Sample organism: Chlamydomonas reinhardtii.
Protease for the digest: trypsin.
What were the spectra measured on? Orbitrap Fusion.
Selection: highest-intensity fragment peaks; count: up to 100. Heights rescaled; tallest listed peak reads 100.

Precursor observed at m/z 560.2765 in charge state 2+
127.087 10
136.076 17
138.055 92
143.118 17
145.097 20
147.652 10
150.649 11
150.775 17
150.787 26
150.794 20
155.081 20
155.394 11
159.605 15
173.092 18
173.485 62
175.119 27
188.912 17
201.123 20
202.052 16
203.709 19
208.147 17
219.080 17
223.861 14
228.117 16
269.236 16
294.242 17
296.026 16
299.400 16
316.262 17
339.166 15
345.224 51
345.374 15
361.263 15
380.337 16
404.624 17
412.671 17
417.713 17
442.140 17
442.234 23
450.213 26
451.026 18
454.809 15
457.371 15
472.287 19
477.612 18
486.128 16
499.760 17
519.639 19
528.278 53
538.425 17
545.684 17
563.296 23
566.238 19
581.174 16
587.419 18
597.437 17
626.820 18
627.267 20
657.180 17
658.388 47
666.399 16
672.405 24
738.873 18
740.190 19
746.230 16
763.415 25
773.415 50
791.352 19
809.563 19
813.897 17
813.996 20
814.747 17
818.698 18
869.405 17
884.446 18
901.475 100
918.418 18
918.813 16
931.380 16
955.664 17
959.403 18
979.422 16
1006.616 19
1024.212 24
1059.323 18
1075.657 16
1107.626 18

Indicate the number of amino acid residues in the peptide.
Residue count: 10.

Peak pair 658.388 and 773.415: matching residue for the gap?
The peaks are 115.027 apart, matching aspartate (D) with residue mass 115.027.

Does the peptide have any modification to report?
Yes, it carries oxidation on M2.

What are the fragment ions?
- y1 +R, 175.119
- y3 +GL, 345.224
- y6 +ALE, 658.388
- y7 +D, 773.415
- y8 +Q, 901.475
- b2 +AM[Oxidation], 219.080
- y8-NH3, 884.446
- y8-H2O++, 442.234
- b2-CH4SO, 155.081
- p-CH4SO++, 528.278

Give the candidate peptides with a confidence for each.
AM[Oxidation]QDALEGLR (0.99)

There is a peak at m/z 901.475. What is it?
The peak at m/z 901.475 is y8: the last 8 residues (QDALEGLR), charge 1+.